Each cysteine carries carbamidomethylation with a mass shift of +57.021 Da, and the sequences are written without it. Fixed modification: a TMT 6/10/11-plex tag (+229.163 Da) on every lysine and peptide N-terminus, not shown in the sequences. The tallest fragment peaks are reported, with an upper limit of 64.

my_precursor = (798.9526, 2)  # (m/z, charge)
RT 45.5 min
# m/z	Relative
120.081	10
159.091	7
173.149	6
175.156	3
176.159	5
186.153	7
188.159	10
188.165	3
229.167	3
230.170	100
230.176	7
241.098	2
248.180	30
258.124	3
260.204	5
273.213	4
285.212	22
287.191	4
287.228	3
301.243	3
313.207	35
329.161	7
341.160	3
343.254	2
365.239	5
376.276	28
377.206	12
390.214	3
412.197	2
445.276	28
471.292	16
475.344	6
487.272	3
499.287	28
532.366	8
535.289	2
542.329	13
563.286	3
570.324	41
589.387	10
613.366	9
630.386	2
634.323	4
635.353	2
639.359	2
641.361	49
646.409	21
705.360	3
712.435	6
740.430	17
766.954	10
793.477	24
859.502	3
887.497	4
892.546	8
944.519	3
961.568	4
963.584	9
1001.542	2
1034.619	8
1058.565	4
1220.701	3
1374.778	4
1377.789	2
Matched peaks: y(1) +K = 376.276; y(2) +V = 475.344; y(3) +G = 532.366; y(4) +G = 589.387; y(5) +G = 646.409; y(6) +F = 793.477; y(7) +V = 892.546; y(8) +A = 963.584; y(9) +A = 1034.619; y(10) +W = 1220.701; b(1) +M[Oxidation] = 377.206; b(2) +W = 563.286; b(3) +A = 634.323; b(4) +A = 705.360; b(2)-CH4SO = 499.287; b(3)-CH4SO = 570.324; b(4)-CH4SO = 641.361; b(5)-CH4SO = 740.430; b(6)-CH4SO = 887.497; b(7)-CH4SO = 944.519; b(8)-CH4SO = 1001.542; b(9)-CH4SO = 1058.565; a(2) = 535.289; p-CH4SO++ = 766.954; int(WAA) = 329.161; immonium F = 120.081; immonium W = 159.091; tag ion = 230.170
Shortlist:
1) M[Oxidation]WAAVFGGGVK	0.99
Modified residues: oxidation on M1
Molecular formula: C69[13C]8H119N15[15N]2O17S
Monoisotopic mass: 1595.8900 Da
Mass error: +0.4 ppm
Explained intensity: 62%
Bond coverage: 10 of 10
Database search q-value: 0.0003
Source protein: Dmx-like 2 (Dmxl2, F1M3W5)
Protein positions: 2378-2388
Species: Rattus norvegicus
Observed mass: 1595.891 Da

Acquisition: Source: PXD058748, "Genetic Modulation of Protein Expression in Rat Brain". The sample under study is from Rattus norvegicus. Sample details: material: whole brain. Digestion of the proteins employed trypsin. Spectra were recorded on Orbitrap Fusion using HCD fragmentation.